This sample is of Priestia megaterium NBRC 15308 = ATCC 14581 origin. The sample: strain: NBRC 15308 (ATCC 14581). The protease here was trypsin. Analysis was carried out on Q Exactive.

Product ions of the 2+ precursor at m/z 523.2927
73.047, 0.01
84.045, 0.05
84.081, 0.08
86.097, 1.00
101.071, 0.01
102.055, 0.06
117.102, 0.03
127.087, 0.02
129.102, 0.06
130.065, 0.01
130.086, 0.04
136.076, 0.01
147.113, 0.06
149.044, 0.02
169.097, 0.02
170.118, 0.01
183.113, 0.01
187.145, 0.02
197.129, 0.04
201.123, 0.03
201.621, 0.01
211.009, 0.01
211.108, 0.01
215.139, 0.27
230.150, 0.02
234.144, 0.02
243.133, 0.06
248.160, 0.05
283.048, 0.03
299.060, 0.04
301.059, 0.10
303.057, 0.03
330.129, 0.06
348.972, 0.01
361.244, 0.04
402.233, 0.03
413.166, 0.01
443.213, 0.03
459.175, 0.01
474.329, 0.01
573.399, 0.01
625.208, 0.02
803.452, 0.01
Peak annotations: immonium E-H2O 84.045, immonium K-NH3 84.081, immonium L/I 86.097, immonium E 102.055, y1-H2O 129.102, y1-NH3 130.086, y1 147.113, a2 215.139, y2-H2O 230.150, b2 243.133, y2 248.160, internal DDV 330.129, y3 361.244, y7++ 402.233, internal DDVI 443.213, internal EDDV 459.175, y4 474.329, y5 573.399, y7 803.452
Proposed sequence: IEDDVIITK [secure, 99%]
PTMs: none
Molecular formula: C46H80N10O17
Mass error: +0.5 ppm
Intensity explained: 79%
Bond coverage: 6 of 8
From protein: Xaa-Pro dipeptidase (BG04_832, A0A0B6AGJ7)
Species: Priestia megaterium